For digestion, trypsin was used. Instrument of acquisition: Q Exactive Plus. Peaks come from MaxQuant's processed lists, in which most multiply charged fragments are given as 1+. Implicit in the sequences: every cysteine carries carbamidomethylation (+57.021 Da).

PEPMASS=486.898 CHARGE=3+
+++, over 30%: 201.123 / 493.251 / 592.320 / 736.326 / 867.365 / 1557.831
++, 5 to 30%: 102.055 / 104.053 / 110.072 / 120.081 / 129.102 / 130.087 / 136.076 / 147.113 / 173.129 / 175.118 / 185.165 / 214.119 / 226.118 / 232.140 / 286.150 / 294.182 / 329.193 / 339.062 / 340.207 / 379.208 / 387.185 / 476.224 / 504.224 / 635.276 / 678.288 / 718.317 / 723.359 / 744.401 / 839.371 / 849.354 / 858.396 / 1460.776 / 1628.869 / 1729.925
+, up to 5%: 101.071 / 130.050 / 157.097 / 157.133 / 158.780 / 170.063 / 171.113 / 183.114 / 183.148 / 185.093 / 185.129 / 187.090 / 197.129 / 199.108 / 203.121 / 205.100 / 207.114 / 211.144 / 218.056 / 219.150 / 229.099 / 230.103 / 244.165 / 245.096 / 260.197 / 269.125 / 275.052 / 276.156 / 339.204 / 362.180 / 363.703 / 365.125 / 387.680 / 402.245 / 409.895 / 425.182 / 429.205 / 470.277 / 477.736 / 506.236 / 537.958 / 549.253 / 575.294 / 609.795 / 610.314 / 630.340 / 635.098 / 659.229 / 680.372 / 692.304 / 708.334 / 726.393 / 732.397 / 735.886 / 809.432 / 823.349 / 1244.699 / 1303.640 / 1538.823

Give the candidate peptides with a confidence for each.
ERGYETMVNFGR, probability 99%

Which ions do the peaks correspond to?
102.055 -> a1, 104.053 -> immonium M, 120.081 -> immonium F, 136.076 -> immonium Y, 175.118 -> y1, 214.119 -> internal-VN, 232.140 -> y2, 269.125 -> b2-NH3, 286.150 -> b2, 362.180 -> y6^2, 379.208 -> y3, 425.182 -> b7-H2O^2, 476.224 -> y4-NH3, 493.251 -> y4, 506.236 -> b4, 575.294 -> y5-NH3, 592.320 -> y5, 635.276 -> b5, 708.334 -> a6, 718.317 -> b6-H2O, 723.359 -> y6, 736.326 -> b6, 839.371 -> a7, 849.354 -> b7-H2O, 867.365 -> b7